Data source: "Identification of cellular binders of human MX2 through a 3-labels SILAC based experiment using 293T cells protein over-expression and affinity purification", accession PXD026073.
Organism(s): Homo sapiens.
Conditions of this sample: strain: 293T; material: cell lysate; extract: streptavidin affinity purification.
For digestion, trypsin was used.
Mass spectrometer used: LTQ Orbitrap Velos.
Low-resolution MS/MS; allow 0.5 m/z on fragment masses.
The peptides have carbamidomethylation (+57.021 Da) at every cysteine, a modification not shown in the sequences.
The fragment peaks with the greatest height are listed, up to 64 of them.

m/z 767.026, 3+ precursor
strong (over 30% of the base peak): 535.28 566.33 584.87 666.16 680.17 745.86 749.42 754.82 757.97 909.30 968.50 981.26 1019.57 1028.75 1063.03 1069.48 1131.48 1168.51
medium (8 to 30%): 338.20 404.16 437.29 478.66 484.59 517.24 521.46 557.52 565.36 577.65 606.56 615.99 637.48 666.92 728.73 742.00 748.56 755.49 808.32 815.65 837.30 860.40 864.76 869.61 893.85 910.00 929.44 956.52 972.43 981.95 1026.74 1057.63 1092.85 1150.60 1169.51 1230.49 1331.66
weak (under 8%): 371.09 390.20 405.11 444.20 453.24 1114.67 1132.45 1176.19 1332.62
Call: [Delta:H(2)C(2)]-LHFQM[Oxidation]EQIVYCQDQVYR
ID confidence: favoured
Observed mass: 2298.056 Da
Labelled peaks:
mz,ion
338.20,y2+
437.29,y3+
565.36,y4+
680.17,y5+
808.32,y6+
968.50,y7+
1131.48,y8+
566.33,y8++
1230.49,y9+
615.99,y9++
956.52,b7+
478.66,b7++
1069.48,b8+
535.28,b8++
1168.51,b9+
584.87,b9++
1331.66,b10+
666.16,b10++
981.26,b15++
1063.03,b16++
929.44,y14-H2O++
1150.60,b9-H2O+
972.43,b15-H2O++
1132.45,y8+ iso1
1169.51,b9+ iso1
1332.62,b10+ iso1